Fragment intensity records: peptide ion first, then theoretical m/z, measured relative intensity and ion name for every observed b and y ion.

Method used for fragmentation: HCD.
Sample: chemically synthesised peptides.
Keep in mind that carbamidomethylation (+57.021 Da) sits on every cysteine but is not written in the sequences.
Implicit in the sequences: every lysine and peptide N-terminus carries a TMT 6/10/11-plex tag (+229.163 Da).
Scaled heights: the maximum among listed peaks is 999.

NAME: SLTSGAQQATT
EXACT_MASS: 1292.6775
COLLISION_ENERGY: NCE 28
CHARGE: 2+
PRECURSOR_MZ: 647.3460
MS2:
120.066   54 y1
221.113   358 y2
292.150   43 y3
317.202   22 b1
420.209   65 y4
430.286   141 b2
531.334   250 b3
618.366   228 b4
675.387   597 b5
746.425   934 b6
874.483   999 b7
1002.542   532 b8
1073.579   423 b9
//

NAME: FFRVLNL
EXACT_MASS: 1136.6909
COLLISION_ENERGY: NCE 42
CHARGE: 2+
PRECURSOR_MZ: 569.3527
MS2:
132.102   167 y1
246.145   309 y2
359.229   24 y3
377.239   999 b1
390.242   286 b4^2
446.784   309 b5^2
503.805   167 b6^2
524.307   690 b2
614.398   71 y5
680.408   71 b3
761.467   214 y6
779.477   48 b4
892.561   24 b5
//

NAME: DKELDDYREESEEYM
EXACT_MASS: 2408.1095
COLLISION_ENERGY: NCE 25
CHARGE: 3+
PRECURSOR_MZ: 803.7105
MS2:
150.058   225 y1
313.122   267 y2
345.197   70 b1
351.731   28 b2^2
416.252   84 b3^2
442.164   28 y3
472.794   56 b4^2
530.308   436 b5^2
587.821   999 b6^2
669.353   28 b7^2
747.404   28 b8^2
811.925   42 b9^2
876.446   56 b10^2
984.484   84 b12^2
1032.967   28 y14^2
1049.005   450 b13^2
1130.536   169 b14^2
1235.489   141 y9
1350.515   42 y10
//

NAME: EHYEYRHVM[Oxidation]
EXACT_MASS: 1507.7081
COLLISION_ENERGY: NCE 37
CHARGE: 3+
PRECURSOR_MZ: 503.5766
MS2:
166.053   519 y1
248.639   170 b2^2
265.122   90 y2
330.171   100 b3^2
359.213   529 b1
361.176   50 y5^2
394.692   140 b4^2
402.181   40 y3
476.224   60 b5^2
496.272   999 b2
554.275   739 b6^2
558.282   100 y4
622.804   370 b7^2
659.335   140 b3
721.345   170 y5
788.378   210 b4
850.388   160 y6
951.441   120 b5
1013.451   40 y7
1107.542   60 b6
//

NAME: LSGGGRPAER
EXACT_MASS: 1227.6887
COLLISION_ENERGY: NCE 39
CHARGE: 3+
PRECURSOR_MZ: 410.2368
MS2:
175.119   659 y1
236.629   200 y4^2
304.162   80 y2
343.254   200 b1
375.199   210 y3
379.230   230 b6^2
400.212   40 y8^2
430.286   140 b2
443.728   190 y9^2
463.274   100 b8^2
472.251   999 y4
487.308   240 b3
527.796   140 b9^2
544.329   240 b4
601.351   180 b5
886.449   40 y9
//

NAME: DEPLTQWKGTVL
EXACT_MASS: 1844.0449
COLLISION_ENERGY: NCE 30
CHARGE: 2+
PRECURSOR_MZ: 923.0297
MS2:
231.170   30 y2
345.197   569 b1
474.240   999 b2
571.292   70 b3
684.377   150 b4
686.414   40 y10^2
728.914   509 b8^2
746.497   210 y5
757.424   190 b9^2
785.424   120 b5
807.948   519 b10^2
857.482   609 b11^2
913.483   170 b6
932.577   180 y6
1060.635   80 y7
1099.562   60 b7
1161.683   90 y8
1274.767   10 y9
1371.820   230 y10
1500.862   60 y11
//

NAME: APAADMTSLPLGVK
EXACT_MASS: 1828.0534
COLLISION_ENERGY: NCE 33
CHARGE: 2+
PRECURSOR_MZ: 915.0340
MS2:
301.207   979 b1
376.276   529 y1
398.260   40 b2
469.297   100 b3
475.344   100 y2
532.366   320 y3
540.334   100 b4
645.450   30 y4
655.361   380 b5
742.502   999 y5
764.934   90 y13^2
786.402   80 b6
855.586   90 y6
887.449   80 b7
942.619   110 y7
974.481   130 b8
1043.666   60 y8
1087.566   190 b9
1174.707   110 y9
1289.734   40 y10
1297.702   40 b11
1354.724   20 b12
1360.771   20 y11
1453.792   30 b13
1528.861   110 y13
//

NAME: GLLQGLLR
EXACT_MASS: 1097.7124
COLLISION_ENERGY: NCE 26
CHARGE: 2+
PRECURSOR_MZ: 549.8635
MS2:
175.119   999 y1
288.203   80 y2
400.276   140 b2
513.360   180 b3
586.367   100 y5
641.418   200 b4
698.440   340 b5
699.451   230 y6
811.524   619 b6
812.535   500 y7
924.608   659 b7
//

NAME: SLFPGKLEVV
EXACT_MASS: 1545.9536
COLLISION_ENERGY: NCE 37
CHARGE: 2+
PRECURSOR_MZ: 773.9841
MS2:
317.202   460 b1
430.286   699 b2
485.810   40 y7^2
544.847   300 b6^2
559.345   20 y8^2
577.355   759 b3
601.389   280 b7^2
665.910   999 b8^2
715.445   340 b9^2
731.429   40 b5
816.539   60 y5
873.561   80 y6
970.613   739 y7
1117.682   160 y8
1230.766   40 y9
//

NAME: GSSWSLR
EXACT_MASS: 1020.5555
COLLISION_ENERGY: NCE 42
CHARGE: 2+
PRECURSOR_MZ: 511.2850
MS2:
175.119   999 y1
287.192   60 b1
288.203   70 y2
374.224   100 b2
375.235   70 y3
461.256   400 b3
561.314   50 y4
647.335   320 b4
648.346   120 y5
734.367   460 b5
735.378   180 y6
//